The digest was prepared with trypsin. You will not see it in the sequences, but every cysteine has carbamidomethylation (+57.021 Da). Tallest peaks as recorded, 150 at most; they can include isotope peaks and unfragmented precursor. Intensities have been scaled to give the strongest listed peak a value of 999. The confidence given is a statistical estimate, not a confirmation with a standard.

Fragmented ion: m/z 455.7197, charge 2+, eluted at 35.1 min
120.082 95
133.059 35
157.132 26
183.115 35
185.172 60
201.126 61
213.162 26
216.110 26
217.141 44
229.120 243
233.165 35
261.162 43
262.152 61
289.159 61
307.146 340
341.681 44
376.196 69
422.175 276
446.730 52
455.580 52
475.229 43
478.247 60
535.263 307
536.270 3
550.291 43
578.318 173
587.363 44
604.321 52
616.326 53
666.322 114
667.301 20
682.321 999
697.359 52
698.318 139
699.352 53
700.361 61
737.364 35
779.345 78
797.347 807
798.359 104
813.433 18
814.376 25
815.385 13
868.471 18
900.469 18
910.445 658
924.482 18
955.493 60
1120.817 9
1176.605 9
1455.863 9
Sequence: IDFIDCK, probability 99%
Mods: only the fixed ones
Chemical formula: C40H63N9O13S
Theoretical neutral mass: 909.4266 Da
Mass error: -1.9 ppm
Cleavages seen: 5 of 6
Order not fixed by the main ion series: C6-K7
Matched peaks: Imm-F 120.082, a2 201.126, b2 229.120, internal-FI-28 233.165, internal-FI 261.162, y2 307.146, b3 376.196, y3 422.175, y4 535.263, y4 13C 536.270, y5 682.321, y6-18 779.345, y6 797.347, precursor 910.445